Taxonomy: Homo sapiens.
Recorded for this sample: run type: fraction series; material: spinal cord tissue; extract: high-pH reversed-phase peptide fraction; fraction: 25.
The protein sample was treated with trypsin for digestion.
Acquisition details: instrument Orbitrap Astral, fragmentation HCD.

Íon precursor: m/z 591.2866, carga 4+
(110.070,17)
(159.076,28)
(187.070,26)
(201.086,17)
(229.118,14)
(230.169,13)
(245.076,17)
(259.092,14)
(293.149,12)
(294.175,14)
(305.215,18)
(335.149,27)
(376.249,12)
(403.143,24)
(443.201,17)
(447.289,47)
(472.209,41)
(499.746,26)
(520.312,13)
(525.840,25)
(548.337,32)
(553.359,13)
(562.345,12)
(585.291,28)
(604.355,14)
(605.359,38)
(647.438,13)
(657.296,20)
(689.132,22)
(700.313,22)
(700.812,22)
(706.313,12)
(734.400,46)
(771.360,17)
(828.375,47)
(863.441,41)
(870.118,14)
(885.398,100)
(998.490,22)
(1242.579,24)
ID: [+304.2071]-AATGEEVSAEDLGGADLHC[+57.0215]R
Probability correct: 0.99
Mods: a TMTpro tag on the N-terminus and carbamidomethylation on C19
Elemental formula: C90[13C]7H157N27[15N]2O37S
Cleavages seen: 16 of 19
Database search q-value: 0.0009
Taxon: Homo sapiens
Peak annotations:
(110.070,17) immonium H
(159.076,28) int(TG)
(187.070,26) int(GE)
(201.086,17) int(AE)
(229.118,14) int(EV)
(230.169,13) ?
(245.076,17) int(ED)
(259.092,14) int(EE)
(293.149,12) y4++
(294.175,14) ?
(305.215,18) tag ion
(335.149,27) y2
(376.249,12) b1
(403.143,24) int(SAED)
(443.201,17) y8++
(447.289,47) b2
(472.209,41) y3
(499.746,26) y9++
(520.312,13) ?
(525.840,25) ?
(548.337,32) b3
(553.359,13) ?
(562.345,12) ?
(585.291,28) y4
(604.355,14) ?
(605.359,38) b4
(647.438,13) ?
(657.296,20) y12++
(689.132,22) ?
(700.313,22) y5
(700.812,22) y13++
(706.313,12) ?
(734.400,46) b5
(771.360,17) y6
(828.375,47) y7
(863.441,41) b6
(870.118,14) ?
(885.398,100) y8
(998.490,22) y9
(1242.579,24) ?